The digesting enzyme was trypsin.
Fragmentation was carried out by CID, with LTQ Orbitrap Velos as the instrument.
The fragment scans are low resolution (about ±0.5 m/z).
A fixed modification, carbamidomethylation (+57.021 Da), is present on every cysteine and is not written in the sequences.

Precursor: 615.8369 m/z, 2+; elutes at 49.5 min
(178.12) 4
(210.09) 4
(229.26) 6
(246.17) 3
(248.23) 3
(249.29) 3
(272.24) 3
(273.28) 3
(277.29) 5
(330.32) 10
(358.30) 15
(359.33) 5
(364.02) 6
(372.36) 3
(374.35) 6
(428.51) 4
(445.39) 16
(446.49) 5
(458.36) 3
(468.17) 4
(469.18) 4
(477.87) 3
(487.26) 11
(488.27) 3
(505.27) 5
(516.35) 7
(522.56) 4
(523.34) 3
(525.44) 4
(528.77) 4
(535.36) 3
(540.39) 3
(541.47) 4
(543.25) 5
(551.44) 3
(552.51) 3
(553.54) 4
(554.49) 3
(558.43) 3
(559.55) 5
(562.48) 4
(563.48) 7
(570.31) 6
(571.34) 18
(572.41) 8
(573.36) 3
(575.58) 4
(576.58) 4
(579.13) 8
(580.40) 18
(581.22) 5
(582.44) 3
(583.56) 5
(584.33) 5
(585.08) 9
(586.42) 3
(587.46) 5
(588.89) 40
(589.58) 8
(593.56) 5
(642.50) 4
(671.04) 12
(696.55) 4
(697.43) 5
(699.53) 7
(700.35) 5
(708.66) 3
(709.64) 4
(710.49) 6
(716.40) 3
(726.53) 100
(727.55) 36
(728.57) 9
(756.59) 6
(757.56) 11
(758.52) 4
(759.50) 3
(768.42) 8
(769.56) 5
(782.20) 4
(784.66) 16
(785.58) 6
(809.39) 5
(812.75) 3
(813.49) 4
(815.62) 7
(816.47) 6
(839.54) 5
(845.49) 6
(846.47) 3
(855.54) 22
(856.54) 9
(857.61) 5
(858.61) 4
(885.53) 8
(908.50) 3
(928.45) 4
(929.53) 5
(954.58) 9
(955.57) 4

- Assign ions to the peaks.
  374.35 (y3 +INK) | 445.39 (y4 +A) | 516.35 (y5 +A) | 726.53 (y7 +PL) | 855.54 (y8 +E) | 954.58 (y9 +V) | 505.27 (b4) | 358.30 (b3-H2O) | 487.26 (b4-H2O) | 697.43 (b6-H2O) | 768.42 (b7-H2O) | 839.54 (b8-H2O) | 359.33 (b3-H2O isotope) | 446.49 (y4 isotope) | 488.27 (b4-H2O isotope) | 727.55 (y7 isotope) | 856.54 (y8 isotope) | 955.57 (y9 isotope)

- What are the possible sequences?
  EFVEPLAAINK
Certainty: high, 99%
Also possible: none

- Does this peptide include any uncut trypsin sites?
  No, none.

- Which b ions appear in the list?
  b4.

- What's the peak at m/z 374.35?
  Peak m/z 374.35 -> y3: the last 3 residues (INK), charge 1+.

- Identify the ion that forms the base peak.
  That's y7 at m/z 726.53, in other words the last 7 residues (PLAAINK), charge 1+.